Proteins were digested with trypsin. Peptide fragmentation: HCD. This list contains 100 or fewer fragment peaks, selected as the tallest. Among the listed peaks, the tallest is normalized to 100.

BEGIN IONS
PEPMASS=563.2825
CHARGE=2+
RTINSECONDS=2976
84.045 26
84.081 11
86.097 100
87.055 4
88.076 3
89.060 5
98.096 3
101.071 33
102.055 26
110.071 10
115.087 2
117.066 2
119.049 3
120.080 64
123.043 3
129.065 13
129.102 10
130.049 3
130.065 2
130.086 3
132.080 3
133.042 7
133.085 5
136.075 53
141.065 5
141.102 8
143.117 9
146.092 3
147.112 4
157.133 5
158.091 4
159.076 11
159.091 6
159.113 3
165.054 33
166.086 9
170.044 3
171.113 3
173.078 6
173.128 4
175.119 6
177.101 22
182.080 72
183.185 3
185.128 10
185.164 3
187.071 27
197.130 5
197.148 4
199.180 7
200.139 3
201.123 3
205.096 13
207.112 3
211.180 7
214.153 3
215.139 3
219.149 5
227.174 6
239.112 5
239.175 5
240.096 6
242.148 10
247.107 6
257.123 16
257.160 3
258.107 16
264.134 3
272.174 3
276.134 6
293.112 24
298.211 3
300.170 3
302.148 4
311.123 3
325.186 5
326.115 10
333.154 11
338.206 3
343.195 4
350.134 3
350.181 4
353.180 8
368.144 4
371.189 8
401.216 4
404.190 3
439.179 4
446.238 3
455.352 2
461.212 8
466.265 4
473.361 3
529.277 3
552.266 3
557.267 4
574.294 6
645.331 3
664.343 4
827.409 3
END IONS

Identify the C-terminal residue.
Y = tyrosine.

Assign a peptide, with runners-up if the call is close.
GFQQILAGEY, 99%

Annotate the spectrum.
mz,ion
84.045,imm. E-H2O
86.097,imm. L/I
101.071,imm. Q
102.055,imm. E
120.080,imm. F
129.065,internal AG
136.075,imm. Y
157.133,internal LA-CO
159.076,internal GE-CO
177.101,a2+
182.080,y1+
185.128,internal LA
187.071,internal GE
199.180,internal IL-CO
205.096,b2+
214.153,internal QI-CO
227.174,internal IL
240.096,internal AGE-H2O
242.148,internal QI
257.123,internal QQ
258.107,internal AGE
276.134,internal FQ
293.112,y2-H2O+
298.211,internal ILA
311.123,y2+
333.154,b3+
350.134,y3-H2O+
368.144,y3+
371.189,internal LAGE
404.190,internal FQQ
439.179,y4+
461.212,b4+
552.266,y5+
557.267,b5-NH3+
574.294,b5+

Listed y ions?
y1, y2, y3, y4 and y5.

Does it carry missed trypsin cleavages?
Count: 0.

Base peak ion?
The peak at m/z 86.097 comes from imm. L/I, that is, the immonium ion of leucine or isoleucine.

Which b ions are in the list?
b2, b3, b4 and b5.